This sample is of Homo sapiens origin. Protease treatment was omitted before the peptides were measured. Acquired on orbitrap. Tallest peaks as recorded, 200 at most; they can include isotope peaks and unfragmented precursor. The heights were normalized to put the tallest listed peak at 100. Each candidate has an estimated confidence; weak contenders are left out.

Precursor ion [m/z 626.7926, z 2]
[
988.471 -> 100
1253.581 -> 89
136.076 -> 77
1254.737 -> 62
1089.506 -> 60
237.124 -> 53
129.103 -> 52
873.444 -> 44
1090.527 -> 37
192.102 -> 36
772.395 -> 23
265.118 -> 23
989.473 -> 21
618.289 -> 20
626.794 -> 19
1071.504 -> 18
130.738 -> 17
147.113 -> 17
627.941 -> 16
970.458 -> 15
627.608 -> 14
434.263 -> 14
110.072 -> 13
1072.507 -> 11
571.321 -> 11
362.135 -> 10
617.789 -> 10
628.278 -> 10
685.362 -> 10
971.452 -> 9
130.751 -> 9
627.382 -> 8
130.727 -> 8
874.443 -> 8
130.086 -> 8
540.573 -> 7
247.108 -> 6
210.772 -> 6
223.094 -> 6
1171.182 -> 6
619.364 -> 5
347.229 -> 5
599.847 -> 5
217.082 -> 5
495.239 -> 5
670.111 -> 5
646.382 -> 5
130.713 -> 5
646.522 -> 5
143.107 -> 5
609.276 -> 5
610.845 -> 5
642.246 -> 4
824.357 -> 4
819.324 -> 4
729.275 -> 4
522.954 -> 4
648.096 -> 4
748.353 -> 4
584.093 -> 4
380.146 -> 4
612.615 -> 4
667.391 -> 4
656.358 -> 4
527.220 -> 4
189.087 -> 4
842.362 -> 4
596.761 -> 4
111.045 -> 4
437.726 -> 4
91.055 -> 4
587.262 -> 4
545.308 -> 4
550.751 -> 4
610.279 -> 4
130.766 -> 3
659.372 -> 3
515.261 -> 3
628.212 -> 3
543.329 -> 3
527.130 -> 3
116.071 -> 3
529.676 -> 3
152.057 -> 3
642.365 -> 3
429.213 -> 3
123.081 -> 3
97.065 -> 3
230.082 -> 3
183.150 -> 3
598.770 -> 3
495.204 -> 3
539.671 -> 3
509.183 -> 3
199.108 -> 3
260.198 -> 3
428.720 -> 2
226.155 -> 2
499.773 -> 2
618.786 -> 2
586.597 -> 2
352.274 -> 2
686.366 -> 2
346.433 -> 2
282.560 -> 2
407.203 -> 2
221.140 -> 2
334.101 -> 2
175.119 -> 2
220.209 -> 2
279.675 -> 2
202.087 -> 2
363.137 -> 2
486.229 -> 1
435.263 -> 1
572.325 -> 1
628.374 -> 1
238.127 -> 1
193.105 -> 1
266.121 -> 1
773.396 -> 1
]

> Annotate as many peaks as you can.
- 988.471: y9
- 136.076: immonium Y
- 237.124: a2
- 129.103: y1-H2O
- 873.444: y8
- 772.395: y7
- 265.118: b2
- 989.473: y9 iso1
- 626.794: p²⁺
- 1071.504: y10-H2O
- 147.113: y1
- 970.458: y9-H2O
- 434.263: y4
- 110.072: immonium H
- 1072.507: y10-H2O iso1
- 571.321: y5
- 362.135: b3-H2O
- 617.789: p-H2O²⁺
- 685.362: y6
- 874.443: y8 iso1
- 130.086: y1-NH3
- 247.108: b2-H2O
- 347.229: y3
- 217.082: int TD
- 819.324: b7
- 380.146: b3
- 189.087: int TS
- 260.198: y2
- 686.366: y6 iso1
- 363.137: b3-H2O iso1
- 486.229: y9-NH3²⁺
- 435.263: y4 iso1
- 572.325: y5 iso1
- 238.127: a2 iso1
- 266.121: b2 iso1
- 773.396: y7 iso1

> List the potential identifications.
YTDTSNHSSLK
Estimated confidence: 99%

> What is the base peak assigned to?
m/z 988.471 is y9: the last 9 residues (DTSNHSSLK), charge 1+.

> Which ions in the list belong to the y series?
y1, y2, y3, y4, y5, y6, y7, y8 and y9.

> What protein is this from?
ARF GTPase-activating protein GIT2 (GIT2, Q14161), residues 492 to 502.